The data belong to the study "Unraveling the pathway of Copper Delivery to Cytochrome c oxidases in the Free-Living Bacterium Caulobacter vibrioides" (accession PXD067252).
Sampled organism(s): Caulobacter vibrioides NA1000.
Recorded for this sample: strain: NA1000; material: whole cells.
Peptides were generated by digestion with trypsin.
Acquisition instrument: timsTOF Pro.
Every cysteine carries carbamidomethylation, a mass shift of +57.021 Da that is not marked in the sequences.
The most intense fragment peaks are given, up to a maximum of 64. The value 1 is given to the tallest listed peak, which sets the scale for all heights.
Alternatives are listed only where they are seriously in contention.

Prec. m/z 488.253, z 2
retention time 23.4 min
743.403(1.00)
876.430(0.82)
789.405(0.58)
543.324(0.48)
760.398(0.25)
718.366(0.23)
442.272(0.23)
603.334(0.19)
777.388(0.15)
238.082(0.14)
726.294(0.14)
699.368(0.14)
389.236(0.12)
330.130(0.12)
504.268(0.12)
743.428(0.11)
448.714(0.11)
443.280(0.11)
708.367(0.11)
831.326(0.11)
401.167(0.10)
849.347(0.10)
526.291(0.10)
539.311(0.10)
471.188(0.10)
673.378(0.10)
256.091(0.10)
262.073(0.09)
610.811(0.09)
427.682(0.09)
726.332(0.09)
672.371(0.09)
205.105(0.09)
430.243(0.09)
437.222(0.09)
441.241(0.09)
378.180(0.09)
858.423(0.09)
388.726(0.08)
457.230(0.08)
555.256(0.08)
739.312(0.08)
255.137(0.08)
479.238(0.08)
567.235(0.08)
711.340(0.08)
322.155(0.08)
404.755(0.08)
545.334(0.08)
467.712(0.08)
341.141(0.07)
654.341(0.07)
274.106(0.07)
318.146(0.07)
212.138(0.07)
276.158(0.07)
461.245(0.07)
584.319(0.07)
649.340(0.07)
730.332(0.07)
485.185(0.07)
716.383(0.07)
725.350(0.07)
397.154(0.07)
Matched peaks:
  276.158 y(2)
  389.236 y(3)
  504.268 y(4)
  603.334 y(5)
  718.366 y(6)
  789.405 y(7)
  876.430 y(8)
  858.423 y(8)-H2O
  479.238 p-H2O²⁺
  256.091 int. SAD-H2O
  274.106 int. SAD
  330.130 int. DVD
  401.167 int. ADVD
  457.230 int. VDLE
Peptide: VSADVDLEK
Assignment confidence: secure
Theoretical neutral mass: 974.4920 Da
Share of listed intensity explained: 31%
Cleavages seen: 7 of 8
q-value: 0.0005
From protein: Porin (CCNA_02982, A0A0H3CBY4)
Residues: 61-69
Protein's organism: Caulobacter vibrioides
Precursor neutral mass: 974.491 Da